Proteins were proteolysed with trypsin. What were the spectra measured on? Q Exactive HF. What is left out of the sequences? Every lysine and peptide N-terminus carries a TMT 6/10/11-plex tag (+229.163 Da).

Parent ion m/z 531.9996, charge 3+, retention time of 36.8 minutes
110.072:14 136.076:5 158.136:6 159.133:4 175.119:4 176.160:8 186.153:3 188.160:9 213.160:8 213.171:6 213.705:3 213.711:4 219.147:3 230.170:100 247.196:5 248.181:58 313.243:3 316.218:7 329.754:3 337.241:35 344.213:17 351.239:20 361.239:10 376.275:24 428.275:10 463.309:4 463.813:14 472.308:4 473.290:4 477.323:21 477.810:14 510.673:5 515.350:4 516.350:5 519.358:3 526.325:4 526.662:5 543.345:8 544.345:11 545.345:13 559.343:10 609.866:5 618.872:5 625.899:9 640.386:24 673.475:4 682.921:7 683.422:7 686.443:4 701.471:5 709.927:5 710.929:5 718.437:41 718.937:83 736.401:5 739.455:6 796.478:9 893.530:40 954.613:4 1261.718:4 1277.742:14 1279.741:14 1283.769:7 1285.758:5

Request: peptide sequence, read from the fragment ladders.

The precursor has m/z 531.9996 and charge 3+, which gives a neutral mass of 1592.977 Da.

y series read C-terminus first; origin at water plus a proton (19.018):
y1 376.275: +357.257 = K(+229.16)
y2 477.323: +101.048 = T
y3 640.386: +163.063 = Y
y4 739.455: +99.069 = V
y5 796.478: +57.023 = G
y6 893.530: +97.052 = P
Subtract the last y ion from the whole peptide (MH+): 700.45 = perhaps K(+229.16) + N, after taking off the terminal +229.16 (order unknown)

b series read N-terminus first; origin at a proton (1.007):
b1 344.213: +343.206 = N with the terminal +229.16
b2 701.471: +357.258 = K(+229.16)
b 954.613: +253.142 = perhaps P + R (order unknown)
What is left from the last b ion to MH+ less water: 621.36 = residues not identified by this step

It matches NKPGVYTK, which is 1592.986 Da by calculation.

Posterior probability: 99%
What each peak is: 376.28 = y1, 477.32 = y2, 640.39 = y3, 739.46 = y4, 796.48 = y5, 893.53 = y6, 625.90 = y7^2+, 344.21 = b1, 701.47 = b2, 351.24 = b2^2+, 428.28 = b4^2+, 954.61 = b5, 477.81 = b5^2+, 559.34 = b6^2+, 609.87 = b7^2+, 316.22 = a1, 673.48 = a2, 526.33 = precursor-NH3^3+, 136.08 = imm Y, 230.17 = tag ion, 526.66 = precursor-NH3^3+ isotope